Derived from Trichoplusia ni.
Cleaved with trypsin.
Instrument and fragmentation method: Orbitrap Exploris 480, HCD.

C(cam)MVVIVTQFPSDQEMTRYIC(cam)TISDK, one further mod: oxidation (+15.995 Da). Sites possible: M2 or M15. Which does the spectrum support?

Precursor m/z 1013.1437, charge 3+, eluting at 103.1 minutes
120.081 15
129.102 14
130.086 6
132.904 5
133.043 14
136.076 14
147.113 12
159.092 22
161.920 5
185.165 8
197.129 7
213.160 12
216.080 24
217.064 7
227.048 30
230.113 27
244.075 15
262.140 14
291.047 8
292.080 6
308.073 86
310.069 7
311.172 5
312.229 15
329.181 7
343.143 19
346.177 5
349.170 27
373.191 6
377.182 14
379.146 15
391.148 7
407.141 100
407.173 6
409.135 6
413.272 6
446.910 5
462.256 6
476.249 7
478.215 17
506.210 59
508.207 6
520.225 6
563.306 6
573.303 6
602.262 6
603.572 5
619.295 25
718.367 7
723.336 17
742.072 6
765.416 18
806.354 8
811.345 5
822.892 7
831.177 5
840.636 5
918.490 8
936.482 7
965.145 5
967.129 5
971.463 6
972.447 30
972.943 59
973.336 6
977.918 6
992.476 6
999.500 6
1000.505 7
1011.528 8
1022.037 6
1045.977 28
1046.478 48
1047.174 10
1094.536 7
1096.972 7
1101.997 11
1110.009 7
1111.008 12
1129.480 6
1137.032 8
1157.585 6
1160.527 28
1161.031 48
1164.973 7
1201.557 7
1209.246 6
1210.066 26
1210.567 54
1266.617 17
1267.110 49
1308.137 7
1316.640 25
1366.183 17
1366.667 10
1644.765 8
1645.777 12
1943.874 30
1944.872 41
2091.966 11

There is a fit between b2 at 308.073, b3 at 407.141 and b4 at 506.210 and M2, and none between b2 at 308.073, b3 at 407.141 and b4 at 506.210 and M15. Modification site M2, peptide C(cam)M(ox)VVIVTQFPSDQEMTRYIC(cam)TISDK.

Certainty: near certain, 99%
Labelled peaks:
imm. F 120.081
y1-H2O 129.102
y1-NH3 130.086
a1 133.043
imm. Y 136.076
y1 147.113
VI-CO internal 185.165
VI internal 213.160
TQ internal 230.113
b2-CH4SO 244.075
y2 262.140
b2 308.073
VTQ-H2O internal 311.172
VVI internal 312.229
VTQ internal 329.181
b3-CH4SO 343.143
M(ox)VV internal 346.177
y3 349.170
TQF internal 377.182
a3 379.146
b3 407.141
y4 462.256
VTQF internal 476.249
a4 478.215
b4 506.210
y5 563.306
b5 619.295
b6 718.367
y6 723.336
y13++ 822.892
y16++ 972.447
y16++ iso1 972.943
y17++ 1045.977
y17++ iso1 1046.478
b9 1094.536
y18++ 1110.009
y19++ 1160.527
y19++ iso1 1161.031
y20-NH3++ 1201.557
y20++ 1210.066
y20++ iso1 1210.567
y21++ 1266.617
y21++ iso1 1267.110
y13 1644.765
y13 iso1 1645.777
y16 1943.874
y16 iso1 1944.872